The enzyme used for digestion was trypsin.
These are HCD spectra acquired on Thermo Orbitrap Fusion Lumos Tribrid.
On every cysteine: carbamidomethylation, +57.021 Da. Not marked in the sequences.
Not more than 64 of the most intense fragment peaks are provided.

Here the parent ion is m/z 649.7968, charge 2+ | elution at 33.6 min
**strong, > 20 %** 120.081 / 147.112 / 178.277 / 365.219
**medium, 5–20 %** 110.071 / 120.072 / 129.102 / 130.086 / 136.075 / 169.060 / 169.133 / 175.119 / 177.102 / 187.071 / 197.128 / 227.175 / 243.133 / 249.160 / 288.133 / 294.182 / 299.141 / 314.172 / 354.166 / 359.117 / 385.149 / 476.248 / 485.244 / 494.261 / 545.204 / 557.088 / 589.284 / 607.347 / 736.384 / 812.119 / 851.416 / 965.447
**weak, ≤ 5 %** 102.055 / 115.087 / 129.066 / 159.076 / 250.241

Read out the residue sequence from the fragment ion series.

Neutral mass 1297.579 Da (precursor m/z 649.7968, 2+).

The y ladder begins at 19.018 (water plus a proton) and is read from the C-terminus:
y1 147.112: +128.094 = K
y2 294.182: +147.070 = F
y3 365.219: +71.037 = A
y4 494.261: +129.042 = E
y5 607.347: +113.086 = L/I
y6 736.384: +129.037 = E
y7 851.416: +115.032 = D
Last y ion to whole peptide (MH+): 447.17 = residues left unassigned

Result: <gap 447.17>DELEAFK, incomplete where a mass is shown. Mass does not tell L from I, so L stands for either.

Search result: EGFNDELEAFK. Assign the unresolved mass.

The gap of 447.17 is EGFN, calculated 447.175.
Total: 1297.583 Da calculated, 1297.579 Da from the precursor.

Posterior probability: 99%
What each peak is: a(1) = 102.055, F immonium = 120.081, y(1)-H2O = 129.102, y(1)-NH3 = 130.086, y(1) = 147.112, a(2) = 159.076, b(2)-H2O = 169.060, b(2) = 187.071, int. EL = 243.133, y(2) = 294.182, int. LEA = 314.172, y(3) = 365.219, y(4)-H2O = 476.248, y(4) = 494.261, b(5)-H2O = 545.204, y(5) = 607.347, y(6) = 736.384, y(7) = 851.416